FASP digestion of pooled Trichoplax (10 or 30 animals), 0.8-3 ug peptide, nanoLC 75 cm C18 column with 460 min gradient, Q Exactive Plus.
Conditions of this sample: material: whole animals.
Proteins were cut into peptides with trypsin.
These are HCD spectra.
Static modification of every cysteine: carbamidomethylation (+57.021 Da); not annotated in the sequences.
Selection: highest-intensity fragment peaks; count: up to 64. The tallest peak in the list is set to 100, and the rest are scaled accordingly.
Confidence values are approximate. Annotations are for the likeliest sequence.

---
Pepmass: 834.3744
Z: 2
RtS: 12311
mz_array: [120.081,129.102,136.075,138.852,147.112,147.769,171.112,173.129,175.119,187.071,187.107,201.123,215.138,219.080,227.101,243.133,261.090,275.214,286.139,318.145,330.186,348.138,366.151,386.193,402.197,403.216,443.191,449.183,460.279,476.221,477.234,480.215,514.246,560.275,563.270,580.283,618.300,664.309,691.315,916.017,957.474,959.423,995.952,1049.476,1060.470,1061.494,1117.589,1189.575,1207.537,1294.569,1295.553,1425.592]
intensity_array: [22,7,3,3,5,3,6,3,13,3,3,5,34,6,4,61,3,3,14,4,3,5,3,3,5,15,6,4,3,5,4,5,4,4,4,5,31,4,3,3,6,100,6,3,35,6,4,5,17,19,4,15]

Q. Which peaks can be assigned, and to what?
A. 175.119 [y1 +R], 618.300 [y6], 959.423 [y9 +PED], 480.215 [y9 2+], 1060.470 [y10 +T], 1207.537 [y11 +F], 1294.569 [y12 +S], 243.133 [b2 +LE], 443.191 [b4-H2O], 691.315 [b6-H2O], 215.138 [a2], 219.080 [MS internal], 227.101 [PE internal], 261.090 [EM internal], 120.081 [imm F]

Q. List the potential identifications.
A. LEMSFTPEDGSAPMR
Confidence: confident, 99%
Could also be: n/a

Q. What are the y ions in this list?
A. y1, y6, y9, y10, y11 and y12.

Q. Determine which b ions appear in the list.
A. b2.